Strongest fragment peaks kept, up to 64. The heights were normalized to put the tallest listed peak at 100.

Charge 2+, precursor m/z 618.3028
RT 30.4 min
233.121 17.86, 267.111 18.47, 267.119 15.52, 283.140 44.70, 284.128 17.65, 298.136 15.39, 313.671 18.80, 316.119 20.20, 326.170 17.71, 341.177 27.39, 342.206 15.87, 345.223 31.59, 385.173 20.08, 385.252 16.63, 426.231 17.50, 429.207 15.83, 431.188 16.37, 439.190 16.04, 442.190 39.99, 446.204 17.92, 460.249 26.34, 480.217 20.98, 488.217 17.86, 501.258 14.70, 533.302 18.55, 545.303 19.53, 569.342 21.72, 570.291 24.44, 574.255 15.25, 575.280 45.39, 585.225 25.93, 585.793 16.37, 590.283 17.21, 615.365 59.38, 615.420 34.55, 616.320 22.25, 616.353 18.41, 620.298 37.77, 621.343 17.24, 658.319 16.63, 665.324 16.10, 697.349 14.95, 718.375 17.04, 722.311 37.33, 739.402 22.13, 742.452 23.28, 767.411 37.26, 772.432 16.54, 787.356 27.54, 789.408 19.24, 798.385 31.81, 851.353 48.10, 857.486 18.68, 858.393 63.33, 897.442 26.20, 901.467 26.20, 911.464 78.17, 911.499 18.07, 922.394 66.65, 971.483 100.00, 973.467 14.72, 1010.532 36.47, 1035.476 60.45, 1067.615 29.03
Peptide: TVLAEM[Oxidation]DDLGR
Estimated confidence: secure
Formula: C50H86N14O20S | Calculated monoisotopic mass: 1234.5864 Da | Precursor error: +3.8 ppm | Explained intensity: 30% | Backbone bonds with an ion: 7 of 10 | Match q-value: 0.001 | Residues whose order the peaks leave open: T1-V2, L9-R11
Ion assignments: [(345.223, "y(3)"), (460.249, "y(4)"), (575.280, "y(5)"), (658.319, "y(6)-64"), (722.311, "y(6)"), (787.356, "y(7)-64"), (851.353, "y(7)"), (858.393, "y(8)-64"), (922.394, "y(8)"), (971.483, "y(9)-64"), (1035.476, "y(9)")]

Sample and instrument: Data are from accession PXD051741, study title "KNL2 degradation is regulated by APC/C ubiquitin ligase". Source organism: Arabidopsis thaliana. Sample details: extract: IgG bead affinity purification, in-gel tryptic digest. The protease used was trypsin. Tandem mass spectra were obtained on maXis.